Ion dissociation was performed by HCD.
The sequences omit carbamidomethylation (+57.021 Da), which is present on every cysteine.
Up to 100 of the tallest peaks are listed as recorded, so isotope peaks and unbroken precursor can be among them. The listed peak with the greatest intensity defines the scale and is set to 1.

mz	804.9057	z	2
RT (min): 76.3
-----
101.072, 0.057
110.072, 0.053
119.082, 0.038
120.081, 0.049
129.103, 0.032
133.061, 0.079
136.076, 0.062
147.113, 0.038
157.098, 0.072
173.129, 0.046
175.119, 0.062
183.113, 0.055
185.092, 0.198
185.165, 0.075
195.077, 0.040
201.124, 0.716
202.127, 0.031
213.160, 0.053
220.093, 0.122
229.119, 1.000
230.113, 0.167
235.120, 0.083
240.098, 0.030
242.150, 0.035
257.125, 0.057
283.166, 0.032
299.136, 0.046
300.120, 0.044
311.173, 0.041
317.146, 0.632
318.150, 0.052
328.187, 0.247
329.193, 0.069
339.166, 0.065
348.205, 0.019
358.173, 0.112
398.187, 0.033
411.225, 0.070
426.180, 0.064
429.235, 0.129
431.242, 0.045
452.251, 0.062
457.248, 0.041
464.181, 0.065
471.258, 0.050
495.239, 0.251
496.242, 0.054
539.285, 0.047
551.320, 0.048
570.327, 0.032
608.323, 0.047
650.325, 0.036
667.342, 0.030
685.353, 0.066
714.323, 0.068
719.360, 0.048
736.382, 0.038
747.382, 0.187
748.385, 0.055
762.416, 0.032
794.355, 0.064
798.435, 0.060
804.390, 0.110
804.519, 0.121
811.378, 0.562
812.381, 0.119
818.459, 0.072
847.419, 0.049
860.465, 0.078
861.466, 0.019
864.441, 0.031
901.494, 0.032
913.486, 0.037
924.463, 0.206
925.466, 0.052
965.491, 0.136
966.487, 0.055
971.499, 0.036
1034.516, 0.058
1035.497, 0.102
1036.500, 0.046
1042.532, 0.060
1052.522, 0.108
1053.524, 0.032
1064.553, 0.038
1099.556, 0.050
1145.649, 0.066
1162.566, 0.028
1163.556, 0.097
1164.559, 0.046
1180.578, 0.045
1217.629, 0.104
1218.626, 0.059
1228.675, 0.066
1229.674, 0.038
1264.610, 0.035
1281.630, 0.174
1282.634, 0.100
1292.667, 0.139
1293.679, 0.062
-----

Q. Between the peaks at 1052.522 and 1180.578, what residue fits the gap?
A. The peaks are 128.056 apart, matching glutamine (Q) with residue mass 128.059.

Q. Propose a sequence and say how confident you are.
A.
1) DLVTQQLPHLM(ox)PSN: very high, 99%

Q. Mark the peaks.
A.
- imm Q, 101.072
- imm H, 110.072
- y(1), 133.061
- PS-CO internal, 157.098
- PS internal, 185.092
- LV-CO internal, 185.165
- a(2), 201.124
- a(2) iso1, 202.127
- LV internal, 213.160
- y(2), 220.093
- b(2), 229.119
- TQ internal, 230.113
- PH internal, 235.120
- QL internal, 242.150
- QQ internal, 257.125
- y(3)-H2O, 299.136
- y(3)-NH3, 300.120
- y(3), 317.146
- y(3) iso1, 318.150
- b(3), 328.187
- b(3) iso1, 329.193
- LPH internal, 348.205
- TQQ internal, 358.173
- HLM(ox) internal, 398.187
- b(4)-H2O, 411.225
- b(4), 429.235
- y(4), 464.181
- TQQL internal, 471.258
- PHLM(ox) internal, 495.239
- PHLM(ox) internal iso1, 496.242
- b(5)-H2O, 539.285
- y(6)-CH4SO, 650.325
- b(6)-H2O, 667.342
- b(6), 685.353
- y(6), 714.323
- y(7)-CH4SO, 747.382
- y(7)-CH4SO iso1, 748.385
- y(7)-NH3, 794.355
- b(7), 798.435
- y(7), 811.378
- y(7) iso1, 812.381
- y(8)-CH4SO, 860.465
- y(8)-CH4SO iso1, 861.466
- y(8), 924.463
- y(8) iso1, 925.466
- y(9)-H2O, 1034.516
- y(9)-NH3, 1035.497
- y(9)-NH3 iso1, 1036.500
- y(9), 1052.522
- y(9) iso1, 1053.524
- y(10)-H2O, 1162.566
- y(10)-NH3, 1163.556
- y(10)-NH3 iso1, 1164.559
- y(10), 1180.578
- y(11)-CH4SO, 1217.629
- y(11)-CH4SO iso1, 1218.626
- b(11)-CH4SO, 1228.675
- b(11)-CH4SO iso1, 1229.674
- y(11)-NH3, 1264.610
- y(11), 1281.630
- y(11) iso1, 1282.634
- b(11), 1292.667
- b(11) iso1, 1293.679

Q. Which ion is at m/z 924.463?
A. At m/z 924.463: y(8), corresponding to the last 8 residues (LPHLMPSN), charge 1+.

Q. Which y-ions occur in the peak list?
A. y1, y2, y3, y4, y6, y7, y8, y9, y10 and y11.

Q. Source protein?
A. Protein S100-A14 (S100A14, Q9HCY8), residues 48 to 61.